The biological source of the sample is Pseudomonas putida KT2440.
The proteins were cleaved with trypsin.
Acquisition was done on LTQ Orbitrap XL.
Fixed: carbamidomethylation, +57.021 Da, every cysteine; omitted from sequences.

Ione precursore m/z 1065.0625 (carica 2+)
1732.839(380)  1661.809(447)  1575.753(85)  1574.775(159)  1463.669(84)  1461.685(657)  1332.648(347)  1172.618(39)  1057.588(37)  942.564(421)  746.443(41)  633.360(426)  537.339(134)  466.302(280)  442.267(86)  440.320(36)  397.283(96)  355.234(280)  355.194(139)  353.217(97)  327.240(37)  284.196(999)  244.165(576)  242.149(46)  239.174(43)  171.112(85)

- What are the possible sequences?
  GLLIASIECDDPVIFLEPK
Confidence in the match: 99%
Alternative assignments: -

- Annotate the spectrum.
  b2 (171.112), y2 (244.165), b3 (284.196), y3-H2O (355.194), b4 (397.283), b6-H2O (537.339), y5 (633.360), y6 (746.443), y8 (942.564), y9 (1057.588), y10 (1172.618), y11 (1332.648), y12 (1461.685), y13 (1574.775), y14 (1661.809), y15 (1732.839)

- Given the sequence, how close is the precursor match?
  Taking 1065.0636 as the calculated m/z, the error equals -1.0 ppm.

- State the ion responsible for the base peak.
  Assignment for m/z 284.196: b3, i.e. the first 3 residues (GLL), charge 1+.